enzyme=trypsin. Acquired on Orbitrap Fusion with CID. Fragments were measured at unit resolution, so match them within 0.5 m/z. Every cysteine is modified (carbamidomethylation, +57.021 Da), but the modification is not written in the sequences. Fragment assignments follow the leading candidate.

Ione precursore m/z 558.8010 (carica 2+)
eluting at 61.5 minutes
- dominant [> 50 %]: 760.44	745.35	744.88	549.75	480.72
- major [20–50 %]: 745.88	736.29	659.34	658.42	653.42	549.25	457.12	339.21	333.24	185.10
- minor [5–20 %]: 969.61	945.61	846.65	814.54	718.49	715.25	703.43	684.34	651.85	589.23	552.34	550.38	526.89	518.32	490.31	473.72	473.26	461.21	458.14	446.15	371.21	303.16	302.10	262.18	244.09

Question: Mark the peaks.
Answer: {"262.18": "y2", "333.24": "y3", "446.15": "y4", "703.43": "y6", "760.44": "y7", "480.72": "y9++", "244.09": "b3", "339.21": "b4-H2O", "653.42": "b7-H2O", "549.75": "prec-H2O++"}

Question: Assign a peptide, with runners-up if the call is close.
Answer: GVSIGQELASR - very high

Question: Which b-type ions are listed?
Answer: b3.